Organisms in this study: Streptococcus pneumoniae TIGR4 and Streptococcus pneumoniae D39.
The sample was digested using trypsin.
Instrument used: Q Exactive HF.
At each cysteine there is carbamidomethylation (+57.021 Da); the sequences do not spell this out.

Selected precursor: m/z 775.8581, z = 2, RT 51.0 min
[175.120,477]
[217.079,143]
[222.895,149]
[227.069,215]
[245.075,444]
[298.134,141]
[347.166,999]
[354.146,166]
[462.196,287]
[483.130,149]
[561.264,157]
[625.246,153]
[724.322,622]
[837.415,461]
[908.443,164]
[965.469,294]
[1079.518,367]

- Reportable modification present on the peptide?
  Yes, list deamidation on N11.

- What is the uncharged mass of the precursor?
  Result 1549.702 Da; calc: (m/z − 1.00728) × 2.

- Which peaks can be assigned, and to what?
  y1 175.120
y3 347.166
y4 462.196
y5 561.264
y6 724.322
y7 837.415
y8 908.443
y9 965.469
y10 1079.518
b2 245.075
b2-H2O 227.069
b6-H2O 625.246
a2 217.079

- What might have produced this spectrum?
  {"EDVQNGAIYVN(deam)GDR": "very strong, 99%"}

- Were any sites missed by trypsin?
  There are none.